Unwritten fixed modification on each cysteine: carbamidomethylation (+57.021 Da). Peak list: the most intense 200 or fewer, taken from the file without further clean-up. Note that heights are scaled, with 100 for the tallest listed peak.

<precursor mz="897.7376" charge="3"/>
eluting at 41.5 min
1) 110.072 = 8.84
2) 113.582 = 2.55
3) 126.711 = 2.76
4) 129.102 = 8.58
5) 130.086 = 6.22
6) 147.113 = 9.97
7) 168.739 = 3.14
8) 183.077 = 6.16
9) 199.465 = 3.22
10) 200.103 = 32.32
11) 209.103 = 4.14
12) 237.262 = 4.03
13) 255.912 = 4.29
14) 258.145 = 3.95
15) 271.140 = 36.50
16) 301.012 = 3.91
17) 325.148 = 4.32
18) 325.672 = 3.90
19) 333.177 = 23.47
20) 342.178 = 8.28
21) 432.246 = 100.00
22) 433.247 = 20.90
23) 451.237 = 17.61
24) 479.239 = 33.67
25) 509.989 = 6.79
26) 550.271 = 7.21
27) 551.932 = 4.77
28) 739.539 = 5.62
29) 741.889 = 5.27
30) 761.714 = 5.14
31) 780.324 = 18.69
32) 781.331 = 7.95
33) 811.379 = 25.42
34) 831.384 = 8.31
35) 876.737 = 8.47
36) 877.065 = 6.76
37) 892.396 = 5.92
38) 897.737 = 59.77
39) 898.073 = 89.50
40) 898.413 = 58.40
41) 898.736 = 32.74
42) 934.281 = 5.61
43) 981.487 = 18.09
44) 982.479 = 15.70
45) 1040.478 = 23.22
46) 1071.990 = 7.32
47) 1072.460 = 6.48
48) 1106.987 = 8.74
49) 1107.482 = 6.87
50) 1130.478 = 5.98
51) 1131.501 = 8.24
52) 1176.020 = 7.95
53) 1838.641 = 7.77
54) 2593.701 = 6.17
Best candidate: AQAAHADDFIQEM[Oxidation]EHGIYTDVGEK
Posterior probability: 99%
Chemical formula: C115H171N31O42S | Intensity explained: 78% | Protein match: Antigen peptide transporter 2 (TAP2, Q03519) | Organism: Homo sapiens | Observed mass: 2690.191 Da
Ion assignments:
147.113 y1
333.177 y3
432.246 y4
811.379 y7
981.487 y9
1106.987 y19 2+
200.103 b2
271.140 b3
342.178 b4
479.239 b5
550.271 b6
780.324 b8
1040.478 b10
1130.478 b20 2+
129.102 y1-H2O
130.086 y1-NH3
258.145 y2-H2O
183.077 b2-NH3
325.148 b4-NH3
451.237 a5
897.737 prec 3+
209.103 internal AH
110.072 imm H
433.247 y4 isotope
781.331 b8 isotope
898.073 prec 3+ isotope
898.413 prec 3+ 2nd isotope
1107.482 y19 2+ isotope

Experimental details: The analysed material came from Homo sapiens. The spectra were recorded with HCD fragmentation.